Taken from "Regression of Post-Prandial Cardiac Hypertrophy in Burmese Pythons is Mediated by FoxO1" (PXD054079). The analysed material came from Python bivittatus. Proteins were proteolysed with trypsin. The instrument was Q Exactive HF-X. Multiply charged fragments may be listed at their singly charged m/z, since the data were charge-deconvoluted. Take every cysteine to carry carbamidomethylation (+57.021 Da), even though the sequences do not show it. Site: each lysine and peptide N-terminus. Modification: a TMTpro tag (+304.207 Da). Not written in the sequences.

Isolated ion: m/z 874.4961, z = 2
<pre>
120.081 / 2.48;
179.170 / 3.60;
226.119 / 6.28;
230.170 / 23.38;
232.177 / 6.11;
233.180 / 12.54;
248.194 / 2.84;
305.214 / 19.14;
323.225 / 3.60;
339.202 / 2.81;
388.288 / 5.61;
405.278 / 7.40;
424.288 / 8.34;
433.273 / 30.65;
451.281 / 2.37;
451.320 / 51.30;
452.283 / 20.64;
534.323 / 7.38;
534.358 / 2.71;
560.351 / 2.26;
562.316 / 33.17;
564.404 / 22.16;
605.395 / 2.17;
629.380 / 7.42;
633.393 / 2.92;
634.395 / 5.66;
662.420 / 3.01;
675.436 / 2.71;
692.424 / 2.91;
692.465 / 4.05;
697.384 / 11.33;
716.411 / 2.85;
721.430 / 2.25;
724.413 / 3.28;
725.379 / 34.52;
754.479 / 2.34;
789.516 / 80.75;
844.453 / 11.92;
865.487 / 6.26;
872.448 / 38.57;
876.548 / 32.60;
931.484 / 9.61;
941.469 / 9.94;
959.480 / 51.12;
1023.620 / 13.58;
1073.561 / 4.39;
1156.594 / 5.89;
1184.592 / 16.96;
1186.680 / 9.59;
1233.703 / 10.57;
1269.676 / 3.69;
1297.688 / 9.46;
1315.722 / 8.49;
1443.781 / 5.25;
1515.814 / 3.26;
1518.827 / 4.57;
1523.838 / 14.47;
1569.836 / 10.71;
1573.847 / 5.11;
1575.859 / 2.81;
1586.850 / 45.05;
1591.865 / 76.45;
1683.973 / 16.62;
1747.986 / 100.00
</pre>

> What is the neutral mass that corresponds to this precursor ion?
1746.978 Da, obtained as 2 × (m/z − 1.00728).

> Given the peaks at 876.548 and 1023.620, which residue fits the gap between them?
A difference of 147.072 is observed; it matches phenylalanine (F), residue mass 147.068.

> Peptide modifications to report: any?
Negative.

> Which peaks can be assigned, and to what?
ion	m/z
y(1)	451.320
y(2)	564.404
y(3)	692.465
y(4)	789.516
y(5)	876.548
y(6)	1023.620
y(7)	1186.680
y(8)	1315.722
b(1)	433.273
b(2)	562.316
b(3)	725.379
b(4)	872.448
b(5)	959.480
b(7)	1184.592
y(3)-NH3	675.436
b(5)-H2O	941.469
a(1)	405.278
a(2)	534.323
a(3)	697.384
a(4)	844.453
a(5)	931.484
a(7)	1156.594
parent-H2O²⁺	865.487
parent	1747.986
int. PQ	226.119
int. PQL	339.202
imm F	120.081
tag ion	305.214

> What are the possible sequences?
1) QEYFSPQLK (confident, 99%)

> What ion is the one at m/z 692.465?
The peak at m/z 692.465 is y(3): the last 3 residues (QLK), charge 1+.

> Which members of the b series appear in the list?
b1, b2, b3, b4, b5 and b7.